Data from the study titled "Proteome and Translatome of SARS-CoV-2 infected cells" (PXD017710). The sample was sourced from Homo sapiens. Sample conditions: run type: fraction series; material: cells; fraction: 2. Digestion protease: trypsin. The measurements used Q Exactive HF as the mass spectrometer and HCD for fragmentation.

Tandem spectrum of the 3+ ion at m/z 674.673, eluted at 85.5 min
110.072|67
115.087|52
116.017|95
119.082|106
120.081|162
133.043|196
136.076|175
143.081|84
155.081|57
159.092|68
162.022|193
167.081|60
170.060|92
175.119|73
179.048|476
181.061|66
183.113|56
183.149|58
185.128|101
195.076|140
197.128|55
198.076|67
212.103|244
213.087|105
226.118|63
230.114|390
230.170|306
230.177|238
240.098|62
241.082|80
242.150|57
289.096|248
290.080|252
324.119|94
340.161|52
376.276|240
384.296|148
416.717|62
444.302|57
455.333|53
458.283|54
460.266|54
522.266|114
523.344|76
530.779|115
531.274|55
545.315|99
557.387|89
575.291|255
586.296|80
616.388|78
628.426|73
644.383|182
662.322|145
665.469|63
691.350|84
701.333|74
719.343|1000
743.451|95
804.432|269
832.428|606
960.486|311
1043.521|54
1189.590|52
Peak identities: 179.048 = y1+ +C(cam), 460.266 = b2+ +(tmt)-TE, 575.291 = b3+ +D, 662.322 = b4+ +S, 719.343 = b5+ +G, 832.428 = b6+ +L, 960.486 = b7+ +Q, 1189.590 = b9+ +TQ, 289.096 = y2-H2O+, 290.080 = y2-NH3+, 701.333 = b5-H2O+, 1043.521 = b8-H2O+, 691.350 = a5+, 804.432 = a6+, 133.043 = immonium C(cam), 230.170 = intact tag
Best hit: (tmt)-TEDSGLQTQVIAAATQC(cam) (confidence 0.99)
PTMs: a TMT 6/10/11-plex tag on the N-terminus and carbamidomethylation on C17; Theoretical neutral mass: 2020.9938 Da; Backbone bonds with an ion: 8 of 16; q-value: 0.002; From protein: Talin-1 (TLN1, Q9Y490); Protein positions: 693-709; Termini: one end was not made by the enzyme; Order not fixed by the main ion series: T1-E2, T8-Q9, V10-Q16